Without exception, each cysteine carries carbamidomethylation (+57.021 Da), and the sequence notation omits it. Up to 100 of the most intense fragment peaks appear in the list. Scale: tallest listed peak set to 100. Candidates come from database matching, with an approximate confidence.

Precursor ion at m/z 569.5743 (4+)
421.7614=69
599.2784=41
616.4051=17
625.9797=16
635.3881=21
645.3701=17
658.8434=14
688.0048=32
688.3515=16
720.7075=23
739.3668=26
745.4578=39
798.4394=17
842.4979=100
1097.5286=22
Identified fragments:
b6: 599.28
y5: 616.41
y6: 745.46
y7: 842.50
Assignment: VPSNSNVGPAKPALTPEEVKLK, probability 0.60
Neutral mass: 2274.268 Da

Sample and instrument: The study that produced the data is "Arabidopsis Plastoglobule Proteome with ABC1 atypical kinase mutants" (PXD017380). The sample was prepared from Arabidopsis thaliana. Recorded for this sample: strain: Col-0; time: 2.5 weeks growth; medium: soil, 16 hour photoperiod. The protease here was trypsin. The spectra were recorded on Q Exactive.